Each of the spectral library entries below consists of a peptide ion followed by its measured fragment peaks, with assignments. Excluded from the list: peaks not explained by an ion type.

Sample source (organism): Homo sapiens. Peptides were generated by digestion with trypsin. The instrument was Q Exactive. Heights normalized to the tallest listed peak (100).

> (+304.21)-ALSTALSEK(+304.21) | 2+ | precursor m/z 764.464
451.318   100 "y1";
376.250   94 "b1";
861.532   72 "b6";
748.448   71 "b5";
489.339   53 "b2";
780.477   52 "y4";
667.391   46 "y3";
305.214   44 "tag ion";
851.512   40 "y5";
677.412   32 "b4";
580.360   27 "y2";
576.365   27 "b3";
659.403   26 "b4-H2O"
P(correct): 99%

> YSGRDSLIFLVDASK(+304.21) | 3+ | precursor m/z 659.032
1039.520   100 "b9";
538.352   66 "y2";
724.415   63 "y4";
892.451   54 "b8";
1152.602   46 "b10";
451.314   45 "y1";
609.389   33 "y3";
823.485   21 "y5";
779.365   14 "b7";
261.161   13 "internal IF";
1124.609   12 "a10";
864.456   11 "a8";
542.324   10 "y7++";
706.405   9 "y4-H2O";
1011.526   8 "a9";
305.214   7 "tag ion";
475.255   5 "internal FLVD";
328.184   5 "internal LVD";
805.472   4 "y5-H2O";
751.371   4 "a7"
P(correct): 99%

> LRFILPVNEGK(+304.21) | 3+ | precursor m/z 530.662
643.428   100 "b5";
508.340   70 "y2";
839.548   48 "b7";
811.554   38 "a7";
451.319   35 "y1";
751.427   25 "y4";
615.433   22 "a5";
953.588   20 "b8";
637.383   19 "y3";
305.214   17 "tag ion";
734.400   10 "y4-NH3";
311.171   10 "internal PVN";
619.374   6 "y3-H2O";
440.210   3 "internal PVNE";
400.230   3 "b3-NH3"
P(correct): 99%

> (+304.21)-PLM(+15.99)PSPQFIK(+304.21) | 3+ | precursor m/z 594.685
451.318   100 "y1";
564.403   81 "y2";
711.470   75 "y3";
943.514   30 "b6";
839.528   29 "y4";
822.502   20 "y4-NH3";
1071.572   9 "b7";
305.213   8 "tag ion";
662.376   7 "b3"
P(correct): 98%